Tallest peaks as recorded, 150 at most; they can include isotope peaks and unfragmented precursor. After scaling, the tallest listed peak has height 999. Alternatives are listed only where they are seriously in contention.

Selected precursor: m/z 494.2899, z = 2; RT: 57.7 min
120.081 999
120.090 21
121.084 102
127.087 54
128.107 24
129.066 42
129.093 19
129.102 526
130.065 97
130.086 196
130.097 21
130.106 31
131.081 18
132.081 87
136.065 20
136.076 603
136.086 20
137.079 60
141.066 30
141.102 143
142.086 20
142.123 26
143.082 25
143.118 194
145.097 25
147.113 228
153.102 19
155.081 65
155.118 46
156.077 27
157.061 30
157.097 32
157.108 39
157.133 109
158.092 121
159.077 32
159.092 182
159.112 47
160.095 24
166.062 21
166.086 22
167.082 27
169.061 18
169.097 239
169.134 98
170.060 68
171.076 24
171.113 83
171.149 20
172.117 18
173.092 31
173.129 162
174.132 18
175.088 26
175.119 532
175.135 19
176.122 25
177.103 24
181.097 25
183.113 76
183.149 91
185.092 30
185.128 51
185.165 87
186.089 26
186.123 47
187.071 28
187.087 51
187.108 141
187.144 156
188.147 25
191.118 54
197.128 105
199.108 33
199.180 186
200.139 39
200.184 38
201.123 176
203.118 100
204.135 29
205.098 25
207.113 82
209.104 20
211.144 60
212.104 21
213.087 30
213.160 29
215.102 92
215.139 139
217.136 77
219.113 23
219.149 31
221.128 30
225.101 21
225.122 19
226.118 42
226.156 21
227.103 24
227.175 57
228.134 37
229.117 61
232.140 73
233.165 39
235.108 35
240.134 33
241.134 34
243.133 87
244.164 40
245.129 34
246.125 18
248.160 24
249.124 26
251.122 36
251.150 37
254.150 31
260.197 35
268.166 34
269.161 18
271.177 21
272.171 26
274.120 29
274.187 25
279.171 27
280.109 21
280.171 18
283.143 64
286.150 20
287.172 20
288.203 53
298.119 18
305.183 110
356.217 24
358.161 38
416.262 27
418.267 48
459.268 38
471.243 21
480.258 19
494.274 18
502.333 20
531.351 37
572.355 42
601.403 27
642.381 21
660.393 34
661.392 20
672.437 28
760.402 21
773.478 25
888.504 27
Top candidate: VDIELIGTK, probability 90%
Modifications: none
Molecular formula: C44H78N10O15
Calculated monoisotopic mass: 986.5648 Da
Share of listed intensity explained: 17%
Backbone bonds with an ion: 8 of 8
Measured neutral mass: 986.565 Da
Order taken from the database: none
Fragment assignments:
147.113: y1+
248.160: y2+
305.183: y3+
418.267: y4+
531.351: y5+
660.393: y6+
773.478: y7+
888.504: y8+
215.102: b2+
129.102: y1-H2O+
130.086: y1-NH3+
287.172: y3-H2O+
201.123: y4-NH3++
642.381: y6-H2O+
187.108: a2+
661.392: y6+ isotope

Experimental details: Recorded for this sample: organism: wastewater treatment plant microbial community; extract: total protein, tryptic peptides. Digested with trypsin. MS instrument: Q Exactive Plus | fragmentation: HCD.